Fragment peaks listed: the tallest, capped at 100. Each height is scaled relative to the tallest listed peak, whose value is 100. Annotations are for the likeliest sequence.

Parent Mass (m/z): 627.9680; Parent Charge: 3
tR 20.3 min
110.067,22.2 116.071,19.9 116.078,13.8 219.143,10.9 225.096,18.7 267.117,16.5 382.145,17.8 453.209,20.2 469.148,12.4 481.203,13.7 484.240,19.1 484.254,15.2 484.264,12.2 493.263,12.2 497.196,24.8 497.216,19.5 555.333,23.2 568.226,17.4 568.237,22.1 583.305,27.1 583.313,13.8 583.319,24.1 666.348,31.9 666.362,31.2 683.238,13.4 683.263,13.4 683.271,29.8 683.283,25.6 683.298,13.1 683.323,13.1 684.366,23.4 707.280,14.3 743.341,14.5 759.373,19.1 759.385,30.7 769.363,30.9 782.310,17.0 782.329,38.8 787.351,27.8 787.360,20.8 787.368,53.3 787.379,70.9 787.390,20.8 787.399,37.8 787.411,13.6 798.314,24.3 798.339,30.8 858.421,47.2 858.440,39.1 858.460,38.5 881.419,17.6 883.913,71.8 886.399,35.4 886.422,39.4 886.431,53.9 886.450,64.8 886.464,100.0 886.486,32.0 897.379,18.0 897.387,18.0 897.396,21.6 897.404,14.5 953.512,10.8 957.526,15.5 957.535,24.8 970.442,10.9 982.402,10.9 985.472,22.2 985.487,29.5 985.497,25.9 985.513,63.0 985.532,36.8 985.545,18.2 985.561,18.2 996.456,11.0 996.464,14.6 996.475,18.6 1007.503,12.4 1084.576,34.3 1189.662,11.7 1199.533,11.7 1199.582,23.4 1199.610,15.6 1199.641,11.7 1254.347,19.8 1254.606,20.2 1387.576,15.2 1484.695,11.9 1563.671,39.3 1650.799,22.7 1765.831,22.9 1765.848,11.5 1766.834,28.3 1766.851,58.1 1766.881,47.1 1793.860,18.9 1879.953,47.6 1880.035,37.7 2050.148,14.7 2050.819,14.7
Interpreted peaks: y1 +P 116.071; y4 +HED 497.196; y6 +VS 683.298; y7 +D 798.314; y8 +V 897.396; y9 +V 996.464; b4 484.254; b5 +V 583.319; b6 +T 684.366; b7 +C 787.379; b8 +V 886.450; b9 +V 985.513; b9(2+) 493.263; b10 +V 1084.576; b11 +D 1199.610; b16 1766.834; b16(2+) 883.913; b6-18 666.362; b7-18 769.363; a7 759.385; internal VSHE 453.209
Proposed peptide: RTPEVTCVVVDVSHEDP (0.99)
Chemical formula: C79H128N22O29S
Theoretical neutral mass: 1880.8938 Da
Error: -6.2 ppm
Share of listed intensity explained: 26%
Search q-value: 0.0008
Measured neutral mass: 1880.882 Da

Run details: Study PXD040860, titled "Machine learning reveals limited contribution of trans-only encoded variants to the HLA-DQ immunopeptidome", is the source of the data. Source species: Homo sapiens. Sample conditions: run type: fraction series; strain: IHW09052; material: HLA-homozygous B lymphoblastoid cells; medium: RPMI with 15% fetal bovine serum and sodium pyruvate; extract: HLA-DQ-bound peptides (SPVL3 antibody affinity eluate); fraction: RP-HPLC fraction 22. There was no protease digestion in this experiment. Note that the instrument was TripleTOF 5600.